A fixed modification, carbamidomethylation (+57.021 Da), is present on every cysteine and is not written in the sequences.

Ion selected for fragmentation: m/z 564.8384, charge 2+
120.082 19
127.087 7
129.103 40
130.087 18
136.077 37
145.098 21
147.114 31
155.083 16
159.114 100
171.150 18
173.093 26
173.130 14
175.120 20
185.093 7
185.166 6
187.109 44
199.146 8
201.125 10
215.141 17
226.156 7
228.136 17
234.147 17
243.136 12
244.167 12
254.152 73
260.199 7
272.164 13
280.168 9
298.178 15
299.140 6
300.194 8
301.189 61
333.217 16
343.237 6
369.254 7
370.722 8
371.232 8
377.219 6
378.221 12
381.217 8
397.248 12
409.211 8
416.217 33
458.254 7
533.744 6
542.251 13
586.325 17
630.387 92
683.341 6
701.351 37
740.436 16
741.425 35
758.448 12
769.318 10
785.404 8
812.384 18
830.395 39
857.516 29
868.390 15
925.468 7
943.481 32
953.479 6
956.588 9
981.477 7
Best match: ATVVQPSIVSK
Conf.: secure, 99%
Mods: none | Formula: C50H89N13O16 | Calculated monoisotopic mass: 1127.6550 Da | Error: +6.4 ppm | Bond coverage: 7 of 10 | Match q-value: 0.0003 | Organism: Bombyx mori | Observed mass: 1127.662 Da
Assigned peaks:
- 129.103: y1-H2O+
- 130.087: y1-NH3+
- 145.098: a2+
- 147.114: y1+
- 155.083: b2-H2O+
- 173.093: b2+
- 234.147: y2+
- 244.167: a3+
- 254.152: b3-H2O+
- 272.164: b3+
- 280.168: int PSI-H2O
- 298.178: int PSI
- 300.194: int TVV
- 333.217: y3+
- 343.237: a4+
- 370.722: y7-H2O++
- 371.232: b4+
- 397.248: int PSIV
- 630.387: y6+
- 740.436: y7-H2O+
- 741.425: y7-NH3+
- 758.448: y7+
- 857.516: y8+
- 956.588: y9+

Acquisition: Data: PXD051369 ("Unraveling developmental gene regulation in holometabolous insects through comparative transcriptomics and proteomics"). The sample originates from Bombyx mori. The sample: material: whole animal; time: egg, freshly laid (white); stage: egg. Digested with trypsin. Instrument = Orbitrap Exploris 480; fragmentation = HCD.